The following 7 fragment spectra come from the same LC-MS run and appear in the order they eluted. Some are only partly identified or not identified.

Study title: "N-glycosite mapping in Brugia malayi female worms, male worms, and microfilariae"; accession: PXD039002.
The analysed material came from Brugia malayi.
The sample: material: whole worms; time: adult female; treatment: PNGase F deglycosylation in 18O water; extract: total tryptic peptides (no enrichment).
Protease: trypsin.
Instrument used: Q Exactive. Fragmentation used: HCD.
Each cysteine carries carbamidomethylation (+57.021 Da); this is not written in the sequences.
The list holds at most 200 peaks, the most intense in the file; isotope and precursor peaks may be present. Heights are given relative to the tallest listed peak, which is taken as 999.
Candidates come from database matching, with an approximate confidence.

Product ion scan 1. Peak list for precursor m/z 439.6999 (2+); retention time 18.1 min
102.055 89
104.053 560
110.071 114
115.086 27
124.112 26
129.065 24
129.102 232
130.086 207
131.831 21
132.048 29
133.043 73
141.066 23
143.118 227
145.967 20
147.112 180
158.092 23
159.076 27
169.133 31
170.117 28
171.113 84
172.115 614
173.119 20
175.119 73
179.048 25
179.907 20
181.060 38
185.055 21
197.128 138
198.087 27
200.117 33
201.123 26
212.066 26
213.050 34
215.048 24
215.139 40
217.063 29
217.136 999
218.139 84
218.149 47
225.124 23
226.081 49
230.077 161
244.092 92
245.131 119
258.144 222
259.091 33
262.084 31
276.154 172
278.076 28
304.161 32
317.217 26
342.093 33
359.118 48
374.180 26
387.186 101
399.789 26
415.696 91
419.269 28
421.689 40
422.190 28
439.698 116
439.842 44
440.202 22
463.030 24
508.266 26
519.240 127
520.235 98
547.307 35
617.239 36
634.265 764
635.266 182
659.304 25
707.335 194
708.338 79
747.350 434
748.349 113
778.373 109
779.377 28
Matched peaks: 147.112: y1 +K | 276.154: y2 +E | 519.240: y4 +NE | 634.265: y5 +D | 747.350: y6 +I | 374.180: y6^2 | 245.131: b2 +MI | 129.102: y1-H2O | 130.086: y1-NH3 | 258.144: y2-H2O | 387.186: y3-H2O | 617.239: y5-NH3 | 217.136: a2 | 439.698: precursor^2 | 226.081: internal NE-H2O | 230.077: internal DN | 244.092: internal NE | 259.091: internal EE | 359.118: internal DNE | 102.055: Imm-E | 104.053: Imm-M | 218.139: a2+i | 440.202: precursor^2+i | 635.266: y5+i | 748.349: y6+i
Assignment: MIDNEEK
Estimated probability: 0.80
Lower-ranked matches: something else (confidence 0.20)
Measured neutral mass: 877.385 Da

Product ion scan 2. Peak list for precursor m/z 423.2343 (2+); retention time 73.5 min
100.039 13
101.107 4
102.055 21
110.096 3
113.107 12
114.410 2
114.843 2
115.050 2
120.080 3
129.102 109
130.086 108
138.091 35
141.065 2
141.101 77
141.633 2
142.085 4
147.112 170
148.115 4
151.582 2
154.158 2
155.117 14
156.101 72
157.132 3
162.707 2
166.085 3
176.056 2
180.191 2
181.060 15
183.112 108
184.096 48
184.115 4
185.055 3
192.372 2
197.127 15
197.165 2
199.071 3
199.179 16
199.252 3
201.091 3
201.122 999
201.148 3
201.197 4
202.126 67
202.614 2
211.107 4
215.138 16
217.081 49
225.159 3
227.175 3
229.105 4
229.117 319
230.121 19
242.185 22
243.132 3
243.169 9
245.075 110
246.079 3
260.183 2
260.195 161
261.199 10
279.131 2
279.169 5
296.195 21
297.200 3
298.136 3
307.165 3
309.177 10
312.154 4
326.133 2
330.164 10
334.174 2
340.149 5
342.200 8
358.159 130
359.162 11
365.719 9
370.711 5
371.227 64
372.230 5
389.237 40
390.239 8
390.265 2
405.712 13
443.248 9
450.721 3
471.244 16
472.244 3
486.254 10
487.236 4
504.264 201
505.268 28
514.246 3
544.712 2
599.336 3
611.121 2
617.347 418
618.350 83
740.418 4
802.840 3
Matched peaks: 147.112: y1 +K | 260.195: y2 +L | 389.237: y3 +E | 504.264: y4 +D | 617.347: y5 +I | 309.177: y5^2 | 365.719: y6^2 +L | 229.117: b2 +DL | 342.200: b3 +I | 129.102: y1-H2O | 130.086: y1-NH3 | 242.185: y2-H2O | 243.169: y2-NH3 | 371.227: y3-H2O | 486.254: y4-H2O | 487.236: y4-NH3 | 599.336: y5-H2O | 211.107: b2-H2O | 201.122: a2 | 199.179: internal LI-CO | 215.138: internal EL-CO | 217.081: internal DE-CO | 227.175: internal LI | 243.132: internal EL | 245.075: internal DE | 340.149: internal IDE-H2O | 358.159: internal IDE | 471.244: internal LIDE | 101.107: Imm-K | 102.055: Imm-E | 148.115: y1+i | 202.126: a2+i | 230.121: b2+i | 246.079: internal DE+i | 261.199: y2+i | 359.162: internal IDE+i | 372.230: y3-H2O+i | 390.239: y3+i | 472.244: internal LIDE+i | 505.268: y4+i | 618.350: y5+i
Assignment: DLIDELK
Estimated probability: 0.85
Lower-ranked matches: something else (confidence 0.15)
Modified residues: none | Monoisotopic mass: 844.4542 Da | Measured neutral mass: 844.454 Da

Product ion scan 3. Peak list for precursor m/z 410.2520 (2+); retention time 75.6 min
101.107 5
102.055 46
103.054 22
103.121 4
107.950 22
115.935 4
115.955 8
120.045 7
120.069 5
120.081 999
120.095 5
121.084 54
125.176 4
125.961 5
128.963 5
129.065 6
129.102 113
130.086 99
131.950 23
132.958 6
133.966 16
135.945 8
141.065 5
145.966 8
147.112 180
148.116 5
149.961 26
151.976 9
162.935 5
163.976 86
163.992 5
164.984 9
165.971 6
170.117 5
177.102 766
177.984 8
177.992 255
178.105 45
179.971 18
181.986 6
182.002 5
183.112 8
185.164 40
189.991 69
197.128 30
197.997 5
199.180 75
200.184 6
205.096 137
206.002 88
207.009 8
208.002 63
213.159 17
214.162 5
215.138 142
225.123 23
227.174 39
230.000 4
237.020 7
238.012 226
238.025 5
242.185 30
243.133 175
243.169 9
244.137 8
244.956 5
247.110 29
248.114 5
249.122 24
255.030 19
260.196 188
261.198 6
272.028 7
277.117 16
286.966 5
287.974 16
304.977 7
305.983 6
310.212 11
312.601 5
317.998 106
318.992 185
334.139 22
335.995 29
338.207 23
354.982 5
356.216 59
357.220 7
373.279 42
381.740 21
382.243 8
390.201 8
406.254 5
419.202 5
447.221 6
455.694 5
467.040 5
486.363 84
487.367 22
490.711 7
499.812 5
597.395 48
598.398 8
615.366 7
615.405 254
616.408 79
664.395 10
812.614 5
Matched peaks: 147.112: y1 +K | 260.196: y2 +L | 373.279: y3 +I | 486.363: y4 +L | 615.405: y5 +E | 381.740: y6^2 +F | 205.096: b2 +GF | 334.139: b3 +E | 447.221: b4 +L | 129.102: y1-H2O | 130.086: y1-NH3 | 242.185: y2-H2O | 243.169: y2-NH3 | 597.395: y5-H2O | 177.102: a2 | 199.180: internal LI-CO | 215.138: internal EL-CO | 225.123: internal EL-H2O | 227.174: internal LI | 243.133: internal EL | 249.122: internal FE-CO | 277.117: internal FE | 338.207: internal ELI-H2O | 356.216: internal ELI | 390.201: internal FEL | 101.107: Imm-K | 102.055: Imm-E | 120.081: Imm-F | 121.084: Imm-F+i | 148.116: y1+i | 178.105: a2+i | 200.184: internal LI-CO+i | 244.137: internal EL+i | 261.198: y2+i | 357.220: internal ELI+i | 382.243: y6^2+i | 487.367: y4+i | 598.398: y5-H2O+i | 616.408: y5+i
Assignment: GFELILK
Estimated probability: 0.98
Lower-ranked matches: none found
Modified residues: none | Monoisotopic mass: 818.4902 Da | From protein: ATP synthase subunit beta (bma-atp-2, A0A0H5SQ34) | Measured neutral mass: 818.489 Da

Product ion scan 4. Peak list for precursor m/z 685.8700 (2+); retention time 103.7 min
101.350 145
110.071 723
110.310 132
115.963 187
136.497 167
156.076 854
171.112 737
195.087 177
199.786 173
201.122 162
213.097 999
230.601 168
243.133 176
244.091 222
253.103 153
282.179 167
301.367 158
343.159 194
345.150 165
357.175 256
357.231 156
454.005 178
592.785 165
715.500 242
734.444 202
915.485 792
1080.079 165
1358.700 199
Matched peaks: none made
Assignment: no confident match
Measured neutral mass: 1369.725 Da

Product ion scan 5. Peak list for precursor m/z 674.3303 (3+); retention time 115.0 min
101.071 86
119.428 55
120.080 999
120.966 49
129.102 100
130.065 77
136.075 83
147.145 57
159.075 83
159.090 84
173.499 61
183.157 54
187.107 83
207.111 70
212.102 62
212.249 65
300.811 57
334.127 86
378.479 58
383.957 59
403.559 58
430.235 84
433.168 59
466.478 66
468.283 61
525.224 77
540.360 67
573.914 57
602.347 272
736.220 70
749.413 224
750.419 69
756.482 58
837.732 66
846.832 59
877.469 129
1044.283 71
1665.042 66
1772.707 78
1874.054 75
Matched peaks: none made
Assignment: unknown
Measured neutral mass: 2019.969 Da

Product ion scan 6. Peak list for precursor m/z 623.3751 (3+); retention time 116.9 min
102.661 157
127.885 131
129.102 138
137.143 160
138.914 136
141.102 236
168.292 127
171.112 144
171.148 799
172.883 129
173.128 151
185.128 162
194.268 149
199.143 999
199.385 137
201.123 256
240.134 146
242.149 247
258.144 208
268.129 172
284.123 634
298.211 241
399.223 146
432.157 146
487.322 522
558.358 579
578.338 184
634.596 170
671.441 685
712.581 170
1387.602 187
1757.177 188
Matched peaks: 487.322: y4 | 558.358: y5 +A | 671.441: y6 +L | 199.143: b2 +VV | 298.211: b3 +V | 129.102: y1-H2O | 258.144: y2-NH3 | 171.148: a2 | 171.112: internal AV | 173.128: internal VT-CO | 185.128: internal LA | 201.123: internal VT | 242.149: internal LQ | 284.123: internal PAD
Assignment: VVVTTTLPADSILAVLQK
Estimated probability: 0.90
Lower-ranked matches: none found
Modified residues: none | Monoisotopic mass: 1867.1030 Da | From protein: Copper transport protein ATOX1 (Bma-cuc-1, A0A158Q1J9) | Measured neutral mass: 1867.103 Da

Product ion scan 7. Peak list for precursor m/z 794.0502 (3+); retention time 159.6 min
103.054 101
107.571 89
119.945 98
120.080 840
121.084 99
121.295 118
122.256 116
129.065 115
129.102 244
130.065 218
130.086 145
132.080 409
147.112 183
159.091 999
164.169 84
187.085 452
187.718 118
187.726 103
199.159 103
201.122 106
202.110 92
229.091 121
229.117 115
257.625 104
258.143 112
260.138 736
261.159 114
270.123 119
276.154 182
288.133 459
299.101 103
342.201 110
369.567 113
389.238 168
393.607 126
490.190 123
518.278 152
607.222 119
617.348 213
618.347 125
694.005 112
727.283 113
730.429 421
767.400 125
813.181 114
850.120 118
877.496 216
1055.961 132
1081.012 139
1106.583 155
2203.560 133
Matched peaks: 147.112: y1 +K | 276.154: y2 +E | 389.238: y3 +L | 518.278: y4 +E | 617.348: y5 +V | 730.429: y6 +L | 877.496: y7 +F | 288.133: b2 +TW | 490.190: b4 +SD | 129.102: y1-H2O | 130.086: y1-NH3 | 258.143: y2-H2O | 270.123: b2-H2O | 260.138: a2 | 201.122: internal DL-CO | 229.091: internal NN | 229.117: internal DL | 261.159: internal FL | 342.201: internal LVE | 120.080: Imm-F | 159.091: Imm-W | 121.084: Imm-F+i | 618.347: y5+i
Assignment: TWSDLWEEDLNNFLVELEK
Estimated probability: 0.99
Lower-ranked matches: none found
Modified residues: none | Monoisotopic mass: 2379.1271 Da | From protein: DNA topoisomerase 2 (Bm5019, A0A0J9XU95) | Measured neutral mass: 2379.129 Da